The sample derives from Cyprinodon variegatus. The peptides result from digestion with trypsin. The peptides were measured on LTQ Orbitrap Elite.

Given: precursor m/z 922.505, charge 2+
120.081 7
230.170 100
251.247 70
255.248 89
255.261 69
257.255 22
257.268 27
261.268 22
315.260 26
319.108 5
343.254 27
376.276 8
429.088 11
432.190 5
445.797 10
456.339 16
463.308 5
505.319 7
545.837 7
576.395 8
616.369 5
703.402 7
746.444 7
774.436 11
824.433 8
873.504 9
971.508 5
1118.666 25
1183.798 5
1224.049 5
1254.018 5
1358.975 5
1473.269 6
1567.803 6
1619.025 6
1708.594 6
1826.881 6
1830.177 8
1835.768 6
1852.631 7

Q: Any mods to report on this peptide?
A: Yes. Modification entry: a TMT 6/10/11-plex tag on the N-terminus, carbamidomethylation on C3 and a TMT 6/10/11-plex tag on K12.

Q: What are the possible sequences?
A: (tmt)-IIC(cam)SAVFGFDEK(tmt), probability 99%

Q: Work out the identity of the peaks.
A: 230.170 (tag ion), 343.254 (b1), 315.260 (a1), 456.339 (b2), 774.436 (b5), 873.504 (b6), 376.276 (y1), 824.433 (y5), 120.081 (imm. F), 505.319 (y2), 703.402 (b4), 746.444 (a5), 616.369 (b3), 971.508 (y6)

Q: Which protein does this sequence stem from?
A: Major vault protein (A0A3Q2D114), residues 630 to 641.

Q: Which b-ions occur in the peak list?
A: b1, b2, b3, b4, b5 and b6.

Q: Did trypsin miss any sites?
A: No site was missed.